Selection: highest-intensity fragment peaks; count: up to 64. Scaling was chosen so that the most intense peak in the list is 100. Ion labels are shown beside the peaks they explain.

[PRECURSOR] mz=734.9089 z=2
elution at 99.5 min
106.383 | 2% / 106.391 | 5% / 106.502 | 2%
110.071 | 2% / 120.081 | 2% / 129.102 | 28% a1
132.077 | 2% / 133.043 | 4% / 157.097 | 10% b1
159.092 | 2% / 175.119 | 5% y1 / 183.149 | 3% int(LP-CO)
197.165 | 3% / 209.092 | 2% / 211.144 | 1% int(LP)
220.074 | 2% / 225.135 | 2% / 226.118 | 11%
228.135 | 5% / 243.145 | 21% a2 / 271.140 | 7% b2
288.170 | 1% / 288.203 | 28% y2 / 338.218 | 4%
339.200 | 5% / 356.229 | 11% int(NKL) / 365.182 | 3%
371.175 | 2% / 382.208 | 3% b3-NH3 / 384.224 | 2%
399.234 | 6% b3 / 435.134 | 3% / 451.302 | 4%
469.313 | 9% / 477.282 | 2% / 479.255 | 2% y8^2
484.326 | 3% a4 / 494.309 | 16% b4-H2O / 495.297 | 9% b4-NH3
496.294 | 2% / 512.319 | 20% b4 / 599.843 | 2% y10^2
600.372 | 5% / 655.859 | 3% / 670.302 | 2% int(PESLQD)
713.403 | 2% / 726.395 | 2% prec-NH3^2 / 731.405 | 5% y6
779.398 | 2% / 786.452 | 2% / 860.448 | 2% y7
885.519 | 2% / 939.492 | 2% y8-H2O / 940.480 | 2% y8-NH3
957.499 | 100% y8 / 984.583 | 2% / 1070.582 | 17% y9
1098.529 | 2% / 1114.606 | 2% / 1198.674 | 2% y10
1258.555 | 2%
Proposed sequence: (carb)-INKLPESLQDIR
Confidence in the match: highly likely
PTMs: carbamylation on the N-terminus | Formula: C63H109N19O21 | Mass error: -0.9 ppm | Intensity explained: 75% | Bonds covered: 8 of 11 | From protein: Vitellogenin (NEMVEDRAFT_v1g205229, A7S177) | Organism: Nematostella vectensis

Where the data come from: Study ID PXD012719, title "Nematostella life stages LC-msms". Taxonomy: Nematostella vectensis. Proteins were digested with trypsin. Spectra were acquired by HCD fragmentation; the instrument was Q Exactive.